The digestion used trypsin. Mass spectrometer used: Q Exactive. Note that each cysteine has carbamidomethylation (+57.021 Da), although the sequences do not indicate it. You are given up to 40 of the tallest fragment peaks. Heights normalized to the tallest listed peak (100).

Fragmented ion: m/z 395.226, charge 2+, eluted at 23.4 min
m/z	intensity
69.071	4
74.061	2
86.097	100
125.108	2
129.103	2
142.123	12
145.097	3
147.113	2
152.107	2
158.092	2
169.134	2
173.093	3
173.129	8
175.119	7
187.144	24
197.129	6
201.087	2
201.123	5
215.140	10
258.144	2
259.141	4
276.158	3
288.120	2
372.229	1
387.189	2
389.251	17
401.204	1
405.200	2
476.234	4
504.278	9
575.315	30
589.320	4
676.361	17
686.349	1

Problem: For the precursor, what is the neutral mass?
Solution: 788.437 Da, obtained as 2 × (m/z − 1.00728).

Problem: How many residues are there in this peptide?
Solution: 7 residues long.

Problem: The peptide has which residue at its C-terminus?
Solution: Arginine, symbol R.

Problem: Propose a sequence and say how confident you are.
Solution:
- ITADLTR | 99%

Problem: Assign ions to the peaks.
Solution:
mz,ion
86.097,imm(L/I)
575.315,y5
187.144,a2
676.361,y6
389.251,y3
215.140,b2
504.278,y4
175.119,y1
197.129,b2-H2O
259.141,y2-NH3
145.097,TA-CO internal
173.093,TA internal
74.061,imm(T)
158.092,y1-NH3
288.120,TAD internal
401.204,b4
372.229,y3-NH3

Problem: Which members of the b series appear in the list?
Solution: b2 and b4.

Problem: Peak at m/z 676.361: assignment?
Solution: m/z 676.361 is identified as y6, representing the last 6 residues (TADLTR), charge 1+.